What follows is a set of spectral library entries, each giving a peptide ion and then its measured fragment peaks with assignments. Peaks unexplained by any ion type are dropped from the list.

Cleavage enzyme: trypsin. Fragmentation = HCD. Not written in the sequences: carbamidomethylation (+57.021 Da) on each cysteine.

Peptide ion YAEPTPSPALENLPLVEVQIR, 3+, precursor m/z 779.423
169.097	3	int PA
175.119	4	y1+
183.149	11	int LP-CO
199.107	3	int PT
207.113	10	a2+
211.144	10	int LP
235.108	13	b2+
282.181	3	int PAL
310.212	3	int PLV
353.181	3	int PSPA
357.176	4	int LEN
364.150	7	b3+
383.192	3	int PTPS
416.264	4	y3+
477.293	10	y8++
515.331	11	y4+
525.266	5	int PALEN
562.251	4	b5+
595.309	4	int PSPALE
638.354	4	int PALENL
644.374	18	y5+
743.442	27	y6+
746.337	3	b7+
856.526	14	y7+
914.428	7	b9+
953.578	100	y8+
1027.506	5	b10+
1066.662	3	y9+
1156.553	5	b11+
1180.713	5	y10+
1253.567	3	b12-NH3+
1270.597	7	b12+
P(correct): 0.99